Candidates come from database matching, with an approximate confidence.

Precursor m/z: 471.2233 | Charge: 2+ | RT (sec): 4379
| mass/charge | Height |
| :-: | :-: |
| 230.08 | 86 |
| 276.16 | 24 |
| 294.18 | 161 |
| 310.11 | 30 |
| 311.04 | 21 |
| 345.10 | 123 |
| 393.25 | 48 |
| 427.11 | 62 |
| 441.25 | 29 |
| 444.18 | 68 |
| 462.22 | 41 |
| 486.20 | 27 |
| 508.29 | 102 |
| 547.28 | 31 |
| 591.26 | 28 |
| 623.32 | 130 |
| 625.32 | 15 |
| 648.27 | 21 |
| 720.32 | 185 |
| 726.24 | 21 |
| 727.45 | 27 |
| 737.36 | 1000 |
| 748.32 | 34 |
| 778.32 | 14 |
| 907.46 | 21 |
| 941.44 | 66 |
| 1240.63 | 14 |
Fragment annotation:
294.18  y2+
393.25  y3+
737.36  y6+
648.27  b6+
720.32  y6-NH3+
778.32  b7-NH3+
462.22  precursor-H2O++
941.44  precursor+
230.08  internal ND
345.10  internal NDD
Top candidate: GFNDDVFK
Conf.: 90%
Other possibilities: none
Modified residues: none
Calculated mass: 940.4290 Da
Matched intensity: 72%
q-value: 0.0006
Precursor neutral mass: 940.432 Da
Residues whose order the peaks leave open: G1-F2, N3-D5, F7-K8

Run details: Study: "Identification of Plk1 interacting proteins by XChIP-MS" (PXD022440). Organism: Xenopus laevis. Sample details: material: chromatin immunoprecipitate from sperm nuclei replicated in egg extract; extract: formaldehyde cross-linked chromatin immunoprecipitation, in-gel tryptic digest. Enzyme: trypsin. Mass spectrometer used: TripleTOF 4600.